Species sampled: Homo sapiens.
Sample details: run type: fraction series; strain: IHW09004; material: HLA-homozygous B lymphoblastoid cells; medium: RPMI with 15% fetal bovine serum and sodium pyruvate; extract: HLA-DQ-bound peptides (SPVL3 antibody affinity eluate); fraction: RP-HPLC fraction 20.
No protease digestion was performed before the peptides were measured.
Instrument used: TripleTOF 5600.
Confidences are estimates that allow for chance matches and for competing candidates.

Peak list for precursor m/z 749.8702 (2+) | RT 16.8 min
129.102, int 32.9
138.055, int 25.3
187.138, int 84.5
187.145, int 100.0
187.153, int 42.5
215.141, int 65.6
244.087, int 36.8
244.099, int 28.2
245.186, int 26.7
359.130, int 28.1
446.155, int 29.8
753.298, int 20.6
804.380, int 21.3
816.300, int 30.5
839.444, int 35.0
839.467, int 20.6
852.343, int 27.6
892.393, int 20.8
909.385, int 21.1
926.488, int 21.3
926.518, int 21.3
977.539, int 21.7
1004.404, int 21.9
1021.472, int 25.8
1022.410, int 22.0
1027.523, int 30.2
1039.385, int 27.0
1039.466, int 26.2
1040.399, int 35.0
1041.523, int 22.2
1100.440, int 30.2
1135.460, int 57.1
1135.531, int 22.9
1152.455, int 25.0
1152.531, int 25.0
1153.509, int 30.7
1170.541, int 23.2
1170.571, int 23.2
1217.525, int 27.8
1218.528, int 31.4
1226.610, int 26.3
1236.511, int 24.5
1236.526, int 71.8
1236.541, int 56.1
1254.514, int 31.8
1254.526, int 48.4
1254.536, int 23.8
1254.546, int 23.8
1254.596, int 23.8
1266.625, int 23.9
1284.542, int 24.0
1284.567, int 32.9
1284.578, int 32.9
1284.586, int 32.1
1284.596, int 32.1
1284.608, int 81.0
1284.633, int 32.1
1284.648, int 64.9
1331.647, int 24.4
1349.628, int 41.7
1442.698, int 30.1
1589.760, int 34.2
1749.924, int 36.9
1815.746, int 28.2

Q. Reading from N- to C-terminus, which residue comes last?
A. L/I (leucine or isoleucine).

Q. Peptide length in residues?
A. Length: 13 residues.

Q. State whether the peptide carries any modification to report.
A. The answer is no.

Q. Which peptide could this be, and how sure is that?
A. {"TLNEDSYKDSTLI": "99%"}

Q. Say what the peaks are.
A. 187.145 = a2, 215.141 = b2, 245.186 = y2, 446.155 = internal-NEDS, 839.444 = y7, 926.488 = y8, 1041.523 = y9, 1152.531 = y10-H2O, 1153.509 = b10, 1170.541 = y10, 1236.541 = b11-H2O, 1254.546 = b11, 1284.596 = y11, 1349.628 = b12-H2O

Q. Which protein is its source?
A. 14-3-3 protein eta (YWHAH, Q04917), residues 210 to 222 (shared; other genes: 2).

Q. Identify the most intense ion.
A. What appears at m/z 187.145 is a2, namely the first 2 residues (TL), charge 1+, minus CO.

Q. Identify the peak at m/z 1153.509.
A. The m/z 1153.509 peak is b10, meaning the first 10 residues (TLNEDSYKDS), charge 1+.